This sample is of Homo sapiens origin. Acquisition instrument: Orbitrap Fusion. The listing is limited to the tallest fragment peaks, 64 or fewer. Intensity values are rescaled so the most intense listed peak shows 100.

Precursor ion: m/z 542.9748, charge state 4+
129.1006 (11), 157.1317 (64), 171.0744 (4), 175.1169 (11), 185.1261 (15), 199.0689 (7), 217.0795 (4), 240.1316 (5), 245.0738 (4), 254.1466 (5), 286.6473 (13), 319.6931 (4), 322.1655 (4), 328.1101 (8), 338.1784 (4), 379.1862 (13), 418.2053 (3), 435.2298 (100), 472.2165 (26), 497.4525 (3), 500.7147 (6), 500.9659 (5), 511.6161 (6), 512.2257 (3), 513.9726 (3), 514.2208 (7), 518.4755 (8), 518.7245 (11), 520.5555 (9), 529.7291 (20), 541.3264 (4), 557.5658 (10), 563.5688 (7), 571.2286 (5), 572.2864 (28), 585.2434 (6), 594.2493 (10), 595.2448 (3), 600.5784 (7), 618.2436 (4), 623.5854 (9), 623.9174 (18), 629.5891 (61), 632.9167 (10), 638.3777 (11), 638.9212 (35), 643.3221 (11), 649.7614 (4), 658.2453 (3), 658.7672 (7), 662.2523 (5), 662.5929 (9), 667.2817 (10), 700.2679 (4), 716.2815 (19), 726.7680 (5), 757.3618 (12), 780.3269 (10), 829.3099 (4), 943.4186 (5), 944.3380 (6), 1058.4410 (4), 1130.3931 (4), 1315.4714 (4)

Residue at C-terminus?
Arginine (R).

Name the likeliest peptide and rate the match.
ALS(ph)EEKDEEDGENAHPYR
Confidence in the match: very strong, 99%
Other candidates: none found

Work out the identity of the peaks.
[(435.2298, "y3+"), (157.1317, "a2+"), (572.2864, "y4+"), (472.2165, "y8++"), (529.7291, "y9++"), (716.2815, "y12++"), (185.1261, "b2+"), (286.6473, "y4++"), (379.1862, "y6++"), (757.3618, "y6+"), (518.7245, "prec-H3PO4++++ 13C"), (643.3221, "y5+"), (175.1169, "y1+"), (780.3269, "y13++"), (594.2493, "y10++"), (520.5555, "y13+++"), (662.5929, "y16+++ 13C"), (518.4755, "prec-H3PO4++++"), (563.5688, "y14+++"), (658.7672, "y11++"), (585.2434, "y10-H2O++"), (254.1466, "b3-H3PO4+"), (662.2523, "y16+++"), (943.4186, "y8+"), (322.1655, "y5++"), (338.1784, "y2+"), (245.0738, "DE internal"), (649.7614, "y11-H2O++"), (1058.4410, "y9+"), (217.0795, "DE-CO internal"), (512.2257, "b5-H3PO4+"), (418.2053, "y3-NH3+")]

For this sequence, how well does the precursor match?
The calculated m/z comes out at 542.9747, for an error of +0.3 ppm.

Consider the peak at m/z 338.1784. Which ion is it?
The m/z 338.1784 peak is y2+, meaning the last 2 residues (YR), charge 1+.